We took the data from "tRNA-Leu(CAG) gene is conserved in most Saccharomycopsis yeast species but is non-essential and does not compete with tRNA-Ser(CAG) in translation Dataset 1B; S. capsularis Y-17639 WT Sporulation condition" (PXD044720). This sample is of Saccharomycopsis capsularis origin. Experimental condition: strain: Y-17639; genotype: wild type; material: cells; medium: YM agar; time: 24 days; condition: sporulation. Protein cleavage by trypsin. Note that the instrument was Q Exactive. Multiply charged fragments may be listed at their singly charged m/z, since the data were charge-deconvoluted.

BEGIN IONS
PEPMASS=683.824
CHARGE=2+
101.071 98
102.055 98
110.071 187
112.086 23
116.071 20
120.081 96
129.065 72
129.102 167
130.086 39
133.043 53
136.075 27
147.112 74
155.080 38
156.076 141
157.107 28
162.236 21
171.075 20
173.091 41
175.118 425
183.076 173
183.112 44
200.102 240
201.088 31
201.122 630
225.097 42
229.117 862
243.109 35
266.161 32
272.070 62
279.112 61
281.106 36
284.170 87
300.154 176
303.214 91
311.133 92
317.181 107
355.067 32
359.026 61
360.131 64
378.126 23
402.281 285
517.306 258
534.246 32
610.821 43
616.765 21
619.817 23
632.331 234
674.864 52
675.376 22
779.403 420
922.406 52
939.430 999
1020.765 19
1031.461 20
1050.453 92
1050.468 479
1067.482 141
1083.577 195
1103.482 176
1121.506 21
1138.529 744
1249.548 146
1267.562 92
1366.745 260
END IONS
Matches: {"VEAQC[Carbamidomethyl]FDDVKR": "99%"}
Elemental formula: C57H91N17O20S; Theoretical neutral mass: 1365.6347 Da; Protein match: S1-like domain-containing protein (DASC09_044650, A0AAV5QRG9); Position in protein: 47-57; Observed mass: 1365.633 Da; Residues whose order the peaks leave open: none
Ions assigned:
175.118 y1
303.214 y2
402.281 y3
517.306 y4
632.331 y5
779.403 y6
939.430 y7
1067.482 y8
534.246 y8^2+
1138.529 y9
1267.562 y10
229.117 b2
300.154 b3
157.107 y1-H2O
922.406 y7-NH3
1050.468 y8-NH3
1121.506 y9-NH3
1249.548 y10-H2O
201.122 a2
200.102 AQ internal
360.131 AQC[Carbamidomethyl] internal
378.126 FDD internal
101.071 imm. Q
102.055 imm. E
112.086 imm. R-NH3
120.081 imm. F
133.043 imm. C(cam)